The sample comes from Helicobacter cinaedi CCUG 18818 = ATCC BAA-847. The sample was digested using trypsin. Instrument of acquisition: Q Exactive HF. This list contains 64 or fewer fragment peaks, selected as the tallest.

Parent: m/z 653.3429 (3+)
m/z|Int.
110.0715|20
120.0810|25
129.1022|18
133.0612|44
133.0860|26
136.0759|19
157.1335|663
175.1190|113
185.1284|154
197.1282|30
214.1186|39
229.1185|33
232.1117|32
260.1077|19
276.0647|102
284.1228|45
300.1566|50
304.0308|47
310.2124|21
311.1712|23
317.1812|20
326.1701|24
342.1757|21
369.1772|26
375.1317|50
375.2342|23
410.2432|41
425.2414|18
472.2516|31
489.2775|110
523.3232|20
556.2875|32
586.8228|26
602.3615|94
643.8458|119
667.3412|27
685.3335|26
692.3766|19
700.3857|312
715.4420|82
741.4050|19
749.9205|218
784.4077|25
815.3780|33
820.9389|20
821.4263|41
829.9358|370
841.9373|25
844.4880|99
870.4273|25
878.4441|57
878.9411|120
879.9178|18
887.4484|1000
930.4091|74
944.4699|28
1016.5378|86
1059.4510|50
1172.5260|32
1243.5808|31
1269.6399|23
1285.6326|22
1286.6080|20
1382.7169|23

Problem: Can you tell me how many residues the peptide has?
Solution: The peptide has 17 residues.

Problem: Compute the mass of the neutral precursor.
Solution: Take the m/z, subtract 1.00728, multiply what remains by 3, and you get 1957.007 Da.

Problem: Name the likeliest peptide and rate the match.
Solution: AIDC[+57.0215]VLNRGDELLNSLR
ID confidence: confident

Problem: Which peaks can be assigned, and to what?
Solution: a2 (157.1335) | y1 (175.1190) | b2 (185.1284) | int. ID (229.1185) | int. C[+57.0215]V-CO (232.1117) | int. C[+57.0215]V (260.1077) | int. DC[+57.0215] (276.0647) | b3 (300.1566) | int. DC[+57.0215]V (375.1317) | y3 (375.2342) | y4-NH3 (472.2516) | y4 (489.2775) | y10++ (586.8228) | y5 (602.3615) | y11++ (643.8458) | y12++ (700.3857) | y6 (715.4420) | y13-NH3++ (741.4050) | y13++ (749.9205) | y14-NH3++ (821.4263) | y14++ (829.9358) | y7 (844.4880) | y15-H2O++ (878.4441) | y15-NH3++ (878.9411) | y15++ (887.4484) | y9 (1016.5378) | b11 (1243.5808)

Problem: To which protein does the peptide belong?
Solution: NADH dehydrogenase subunit E (HCBAA847_0674, A0AAI8MLR3), residues 45 to 61.

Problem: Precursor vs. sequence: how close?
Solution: Theoretical m/z 653.3423; mass error +0.9 ppm.

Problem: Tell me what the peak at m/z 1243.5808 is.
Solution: For m/z 1243.5808, the assignment is b11: the first 11 residues (AIDCVLNRGDE), charge 1+.

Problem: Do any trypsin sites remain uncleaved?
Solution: The count is 1, after R8.